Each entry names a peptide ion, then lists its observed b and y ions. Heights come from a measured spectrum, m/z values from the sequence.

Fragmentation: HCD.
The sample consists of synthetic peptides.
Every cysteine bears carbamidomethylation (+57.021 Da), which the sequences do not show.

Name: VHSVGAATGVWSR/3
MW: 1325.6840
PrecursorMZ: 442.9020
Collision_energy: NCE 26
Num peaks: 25
175.119 8 y(1)
224.619 6 y(3)^2+
237.135 17 b(2)
262.151 17 y(2)
274.153 7 y(4)^2+
276.150 2 b(6)^2+
302.664 1 y(5)^2+
311.669 3 b(7)^2+
324.167 4 b(3)
353.188 20 y(6)^2+
362.193 5 b(8)^2+
390.704 2 b(9)^2+
423.235 2 b(4)
448.230 100 y(3)
480.257 6 b(5)
533.277 5 b(11)^2+
547.299 21 y(4)
551.294 27 b(6)
604.320 56 y(5)
622.331 23 b(7)
705.368 18 y(6)
723.378 2 b(8)
776.405 1 y(7)
780.400 12 b(9)
879.468 2 b(10)

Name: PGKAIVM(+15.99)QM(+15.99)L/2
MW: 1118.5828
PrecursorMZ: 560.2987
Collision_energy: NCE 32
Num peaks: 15
132.102 13 y(1)
155.081 19 b(2)
279.137 68 y(2)
283.176 88 b(3)
354.214 68 b(4)
357.204 13 b(7)^2+
407.196 39 y(3)
421.234 43 b(8)^2+
467.298 100 b(5)
494.751 37 b(9)^2+
554.231 52 y(4)
566.366 88 b(6)
653.300 20 y(5)
713.401 38 b(7)
841.460 34 b(8)

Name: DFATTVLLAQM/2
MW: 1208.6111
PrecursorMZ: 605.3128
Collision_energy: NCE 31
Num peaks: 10
150.058 80 y(1)
263.103 100 b(2)
278.117 65 y(2)
334.140 42 b(3)
349.154 32 y(3)
435.187 16 b(4)
462.238 21 y(4)
635.304 30 b(6)
748.388 33 b(7)
861.472 9 b(8)

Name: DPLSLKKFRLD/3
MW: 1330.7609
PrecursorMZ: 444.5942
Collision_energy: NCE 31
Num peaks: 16
134.045 2 y(1)
213.087 13 b(2)
326.171 3 b(3)
339.700 9 y(5)^2+
403.230 7 y(3)
403.748 14 y(6)^2+
460.290 12 y(7)^2+
503.806 78 y(8)^2+
550.298 38 y(4)
560.348 100 y(9)^2+
599.869 1 b(10)^2+
608.874 26 y(10)^2+
678.393 28 y(5)
806.488 9 y(6)
919.572 1 y(7)
1006.604 2 y(8)

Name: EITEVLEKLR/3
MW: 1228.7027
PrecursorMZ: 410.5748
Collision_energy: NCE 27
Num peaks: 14
175.119 5 y(1)
243.134 3 b(2)
273.174 1 y(4)^2+
288.203 5 y(2)
329.716 16 y(5)^2+
379.250 40 y(6)^2+
416.298 12 y(3)
443.771 27 y(7)^2+
494.295 100 y(8)^2+
545.341 24 y(4)
550.837 2 y(9)^2+
658.425 29 y(5)
757.493 21 y(6)
886.536 2 y(7)

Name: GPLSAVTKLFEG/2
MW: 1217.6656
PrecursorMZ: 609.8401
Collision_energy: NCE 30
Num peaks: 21
155.081 100 b(2)
205.082 10 y(2)
268.166 34 b(3)
352.150 9 y(3)
355.198 25 b(4)
426.235 14 b(5)
465.234 3 y(4)
507.803 3 b(10)^2+
525.303 10 b(6)
572.324 4 b(11)^2+
581.329 8 y(11)^2+
593.329 19 y(5)
626.351 4 b(7)
694.377 43 y(6)
754.446 4 b(8)
793.445 41 y(7)
864.483 30 y(8)
867.530 22 b(9)
951.515 57 y(9)
1014.598 17 b(10)
1064.599 16 y(10)

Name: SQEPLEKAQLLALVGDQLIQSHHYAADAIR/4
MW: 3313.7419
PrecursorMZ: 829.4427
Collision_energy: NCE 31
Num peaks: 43
175.119 19 y(1)
216.098 56 b(2)
345.140 31 b(3)
359.240 28 y(3)
458.735 2 y(8)^2+
474.267 4 y(4)
506.259 8 b(9)^2+
545.304 9 y(5)
555.277 4 b(5)
562.801 16 b(10)^2+
570.781 4 y(10)^2+
616.341 17 y(6)
619.343 15 b(11)^2+
631.990 5 y(17)^3+
634.810 7 y(11)^2+
654.862 18 b(12)^2+
684.320 14 b(6)
691.352 19 y(12)^2+
693.364 3 y(19)^3+
711.404 4 b(13)^2+
747.894 14 y(13)^2+
779.405 22 y(7)
811.924 15 y(14)^2+
812.415 17 b(7)
869.437 20 y(15)^2+
883.452 6 b(8)
897.948 100 y(16)^2+
916.464 24 y(8)
947.482 66 y(17)^2+
990.877 11 y(27)^3+
1004.024 27 y(18)^2+
1011.511 15 b(9)
1039.542 34 y(19)^2+
1053.522 14 y(9)
1096.085 9 y(20)^2+
1124.595 12 b(10)
1140.554 19 y(10)
1152.627 6 y(21)^2+
1237.679 4 b(11)
1268.613 17 y(11)
1308.716 9 b(12)
1381.697 9 y(12)
1421.800 2 b(13)

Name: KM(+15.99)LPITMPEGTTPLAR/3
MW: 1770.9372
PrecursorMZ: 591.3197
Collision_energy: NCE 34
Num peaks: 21
175.119 46 y(1)
195.114 4 b(3)^2+
228.650 6 y(4)^2+
279.174 3 y(5)^2+
359.240 3 y(3)
389.222 21 b(3)
456.293 47 y(4)
471.256 64 y(9)^2+
486.274 9 b(4)
536.776 3 y(10)^2+
557.341 20 y(5)
599.359 20 b(5)
658.388 19 y(6)
700.406 43 b(6)
707.359 3 b(13)^2+
715.410 100 y(7)
799.420 3 b(15)^2+
822.428 3 y(15)^2+
831.447 36 b(7)
844.452 54 y(8)
941.505 96 y(9)

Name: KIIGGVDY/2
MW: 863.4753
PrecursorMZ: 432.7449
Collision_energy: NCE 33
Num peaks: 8
182.081 100 y(1)
242.186 6 b(2)
297.108 44 y(2)
355.270 21 b(3)
412.292 5 b(4)
469.313 20 b(5)
568.382 20 b(6)
683.409 30 b(7)